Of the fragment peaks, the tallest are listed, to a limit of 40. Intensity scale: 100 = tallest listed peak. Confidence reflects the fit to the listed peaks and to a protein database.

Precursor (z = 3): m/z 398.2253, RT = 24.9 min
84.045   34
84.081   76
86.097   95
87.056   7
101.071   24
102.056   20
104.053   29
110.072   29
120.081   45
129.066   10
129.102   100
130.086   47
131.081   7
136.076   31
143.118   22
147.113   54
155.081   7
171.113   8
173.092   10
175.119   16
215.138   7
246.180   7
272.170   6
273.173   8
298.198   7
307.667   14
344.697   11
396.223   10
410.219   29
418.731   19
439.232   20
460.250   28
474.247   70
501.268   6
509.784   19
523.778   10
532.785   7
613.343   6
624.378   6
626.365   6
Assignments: imm(E-H2O) (84.045) | imm(K-NH3) (84.081) | imm(Q) (101.071) | imm(E) (102.056) | imm(M) (104.053) | imm(F) (120.081) | y1-H2O (129.102) | y1-NH3 (130.086) | y1 (147.113) | y2 (246.180) | b5^2 (344.697) | b6^2 (410.219) | b7^2 (474.247) | y8-H2O^2 (509.784) | b8^2 (523.778)
Candidate peptides:
1. RREFVMQVK (confidence 0.99)
Mods: none | Elemental formula: C52H89N17O13S | Theoretical neutral mass: 1191.6546 Da | Intensity explained: 59% | Backbone bonds with an ion: 4 of 8 | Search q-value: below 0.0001

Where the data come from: Sample from Homo sapiens. Sample conditions: strain: HEK293; material: cell lysate; extract: GFP-Trap affinity pull-down. For digestion, trypsin was used. MS instrument: Q Exactive HF-X | fragmentation: HCD.